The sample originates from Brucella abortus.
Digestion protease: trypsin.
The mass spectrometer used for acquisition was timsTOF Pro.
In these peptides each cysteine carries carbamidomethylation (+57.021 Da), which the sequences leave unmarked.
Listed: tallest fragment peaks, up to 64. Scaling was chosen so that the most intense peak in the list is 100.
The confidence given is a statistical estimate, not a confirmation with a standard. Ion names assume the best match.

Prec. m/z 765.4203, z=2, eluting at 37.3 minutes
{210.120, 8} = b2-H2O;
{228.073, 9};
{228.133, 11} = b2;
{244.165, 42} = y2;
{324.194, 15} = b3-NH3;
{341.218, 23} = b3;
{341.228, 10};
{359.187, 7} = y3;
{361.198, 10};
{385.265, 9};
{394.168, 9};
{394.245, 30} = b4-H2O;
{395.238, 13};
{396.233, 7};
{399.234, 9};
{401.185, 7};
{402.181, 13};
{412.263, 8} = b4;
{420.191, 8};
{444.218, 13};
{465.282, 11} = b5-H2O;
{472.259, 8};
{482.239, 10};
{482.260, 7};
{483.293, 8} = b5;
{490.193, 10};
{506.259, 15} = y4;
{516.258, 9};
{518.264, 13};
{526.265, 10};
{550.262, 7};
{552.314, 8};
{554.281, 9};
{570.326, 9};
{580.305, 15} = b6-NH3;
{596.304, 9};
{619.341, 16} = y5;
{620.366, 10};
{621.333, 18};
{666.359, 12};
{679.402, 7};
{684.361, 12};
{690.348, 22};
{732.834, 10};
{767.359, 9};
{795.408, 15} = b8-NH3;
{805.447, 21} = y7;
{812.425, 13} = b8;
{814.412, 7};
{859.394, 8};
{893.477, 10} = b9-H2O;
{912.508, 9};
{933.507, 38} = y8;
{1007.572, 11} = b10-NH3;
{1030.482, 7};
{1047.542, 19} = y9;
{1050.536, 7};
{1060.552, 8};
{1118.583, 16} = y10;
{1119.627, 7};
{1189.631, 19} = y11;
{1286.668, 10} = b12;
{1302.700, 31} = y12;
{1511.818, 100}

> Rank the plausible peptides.
  QVLAANQSVLFDPK [99%]

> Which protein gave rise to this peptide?
Outer membrane protein, hypothetical (BruAb1_0920, Q57DK0), residues 85 to 98.

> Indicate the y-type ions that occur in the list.
y2, y3, y4, y5, y7, y8, y9, y10, y11 and y12.

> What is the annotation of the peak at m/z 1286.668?
You are looking at b12 at m/z 1286.668, which corresponds to the first 12 residues (QVLAANQSVLFD), charge 1+.